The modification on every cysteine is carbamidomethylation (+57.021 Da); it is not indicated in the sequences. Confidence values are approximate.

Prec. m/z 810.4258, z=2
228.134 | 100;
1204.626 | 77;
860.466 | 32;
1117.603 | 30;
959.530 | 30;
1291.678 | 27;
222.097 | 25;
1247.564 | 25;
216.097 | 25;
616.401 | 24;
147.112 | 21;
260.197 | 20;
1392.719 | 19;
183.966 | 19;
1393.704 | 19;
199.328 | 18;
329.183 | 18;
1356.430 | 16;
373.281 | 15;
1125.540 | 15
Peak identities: [(147.112, "y1"), (216.097, "internal NT"), (228.134, "b2"), (260.197, "y2"), (329.183, "b3"), (373.281, "y3"), (616.401, "y5"), (860.466, "y7"), (959.530, "y8"), (1117.603, "y10"), (1204.626, "y11"), (1247.564, "b12"), (1291.678, "y12"), (1392.719, "y13")]
Assignment: INTSSGTVEDKDILK
Est. probability: 99%
Formula: C68H118N18O27
Monoisotopic mass: 1618.8414 Da
Precursor error: -2.7 ppm
Bond coverage: 10 of 14
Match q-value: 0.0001
Protein: DUF6699 domain-containing protein (BJF96_g31, A0A2J8EHD7)
Protein positions: 61-75

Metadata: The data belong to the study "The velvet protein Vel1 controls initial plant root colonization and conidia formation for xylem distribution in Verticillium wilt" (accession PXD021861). The sample was sourced from Verticillium dahliae JR2. The study characterises the four velvet proteins of the plant-pathogenic fungus Verticillium dahliae (Vel1, Vel2, Vel3, Vos1) in development, secondary metabolism and tomato infection. For the proteomics part, GFP-tagged velvet proteins were affinity-purified from vegetative mycelium with GFP-Trap beads and compared with free GFP and wild-type controls to find interaction partners. Sample details: strain: JR2; material: mycelium; medium: potato dextrose medium; time: 72 h growth; extract: GFP-Trap affinity pull-down. Protein cleavage by trypsin. Data acquired on Q Exactive HF. Fragments with a clear isotope pattern were recalculated as singly charged ions.